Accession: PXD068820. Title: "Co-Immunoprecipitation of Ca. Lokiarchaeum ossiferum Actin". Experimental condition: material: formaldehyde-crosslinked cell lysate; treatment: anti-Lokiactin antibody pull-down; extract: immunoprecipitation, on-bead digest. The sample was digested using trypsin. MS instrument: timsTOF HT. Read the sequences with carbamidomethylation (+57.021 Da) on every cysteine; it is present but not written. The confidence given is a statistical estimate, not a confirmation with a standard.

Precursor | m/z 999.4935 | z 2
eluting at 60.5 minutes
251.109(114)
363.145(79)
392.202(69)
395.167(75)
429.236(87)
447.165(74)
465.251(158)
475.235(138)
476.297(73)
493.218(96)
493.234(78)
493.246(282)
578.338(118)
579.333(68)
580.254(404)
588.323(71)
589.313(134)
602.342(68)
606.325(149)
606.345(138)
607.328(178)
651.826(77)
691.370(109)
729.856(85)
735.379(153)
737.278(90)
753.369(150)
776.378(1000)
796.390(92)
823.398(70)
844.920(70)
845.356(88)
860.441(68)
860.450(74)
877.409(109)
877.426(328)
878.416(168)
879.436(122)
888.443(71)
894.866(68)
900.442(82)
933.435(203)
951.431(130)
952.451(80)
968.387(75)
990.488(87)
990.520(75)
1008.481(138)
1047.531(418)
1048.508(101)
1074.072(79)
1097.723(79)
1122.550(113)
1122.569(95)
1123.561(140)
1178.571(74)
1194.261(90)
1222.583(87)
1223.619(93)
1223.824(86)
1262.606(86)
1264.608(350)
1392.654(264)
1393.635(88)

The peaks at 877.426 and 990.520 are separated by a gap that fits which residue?
That is a gap of 113.094, so it matches leucine or isoleucine (L/I) (residue mass 113.084).

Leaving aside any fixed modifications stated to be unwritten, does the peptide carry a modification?
Nope.

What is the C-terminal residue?
K, lysine.

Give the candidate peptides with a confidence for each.
1. MFTLIESEGLTPVSWCK (prob. 98%)

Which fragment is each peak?
465.251 is a4, 475.235 is b4-H2O, 493.218 is y3, 493.246 is b4, 578.338 is a5, 580.254 is y4, 588.323 is b5-H2O, 606.325 is b5, 735.379 is b6, 753.369 is y13²⁺, 776.378 is y6, 860.441 is y15²⁺, 877.426 is y7, 933.435 is b8-H2O, 951.431 is b8, 990.488 is prec-H2O²⁺, 990.520 is y8, 1008.481 is b9, 1047.531 is y9, 1222.583 is b11, 1392.654 is y12

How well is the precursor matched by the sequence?
The error is +4.3 ppm, given a calculated m/z of 999.4892.

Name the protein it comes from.
Zinc-ribbon domain-containing protein (NEF87_003726, A0ABY6HV97), residues 707 to 723.

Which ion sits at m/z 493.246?
m/z 493.246 is labelled b4, which refers to the first 4 residues (MFTL), charge 1+.